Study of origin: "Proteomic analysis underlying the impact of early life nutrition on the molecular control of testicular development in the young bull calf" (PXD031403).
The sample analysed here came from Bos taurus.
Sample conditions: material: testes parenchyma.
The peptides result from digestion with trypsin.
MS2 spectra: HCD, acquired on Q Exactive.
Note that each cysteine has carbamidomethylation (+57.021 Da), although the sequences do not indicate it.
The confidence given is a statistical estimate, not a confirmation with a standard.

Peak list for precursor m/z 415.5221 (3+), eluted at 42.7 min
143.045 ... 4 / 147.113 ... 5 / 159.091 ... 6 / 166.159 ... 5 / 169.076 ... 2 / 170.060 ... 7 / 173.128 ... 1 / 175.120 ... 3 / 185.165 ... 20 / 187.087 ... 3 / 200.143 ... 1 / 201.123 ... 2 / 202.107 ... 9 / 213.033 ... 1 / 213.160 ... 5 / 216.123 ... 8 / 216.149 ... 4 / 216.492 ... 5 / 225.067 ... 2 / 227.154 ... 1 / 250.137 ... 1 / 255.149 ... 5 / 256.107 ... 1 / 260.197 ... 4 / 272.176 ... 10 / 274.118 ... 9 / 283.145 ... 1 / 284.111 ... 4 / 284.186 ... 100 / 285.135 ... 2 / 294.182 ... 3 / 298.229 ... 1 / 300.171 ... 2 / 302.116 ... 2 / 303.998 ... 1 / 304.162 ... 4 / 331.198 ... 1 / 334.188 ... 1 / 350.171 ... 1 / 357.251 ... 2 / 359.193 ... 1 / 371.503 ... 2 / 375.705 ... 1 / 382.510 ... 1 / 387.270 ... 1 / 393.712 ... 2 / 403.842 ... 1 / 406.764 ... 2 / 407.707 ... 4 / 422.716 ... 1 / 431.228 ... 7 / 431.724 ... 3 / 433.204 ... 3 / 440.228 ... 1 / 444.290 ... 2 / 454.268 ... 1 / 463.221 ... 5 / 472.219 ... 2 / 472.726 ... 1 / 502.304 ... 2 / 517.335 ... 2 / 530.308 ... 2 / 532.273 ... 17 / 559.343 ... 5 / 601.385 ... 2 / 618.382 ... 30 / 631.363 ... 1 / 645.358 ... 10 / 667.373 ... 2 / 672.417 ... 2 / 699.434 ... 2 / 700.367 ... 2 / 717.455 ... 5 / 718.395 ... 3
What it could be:
1. DWEM[+15.9949]HVHFK (fairly high)
Modified residues: oxidation on M4 | Molecular formula: C57H77N15O15S | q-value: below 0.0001 | Protein's organism: Bos taurus | Order taken from the database: D1-W2
Fragment annotation:
147.113: y1
159.091: imm(W)
216.123: y3 2+
274.118: a2
294.182: y2
302.116: b2
334.188: y5 2+
375.705: y6-CH4SO 2+
407.707: y6 2+
440.228: y7-CH4SO 2+
463.221: y7-H2O 2+
472.219: y7 2+
530.308: y4
667.373: y5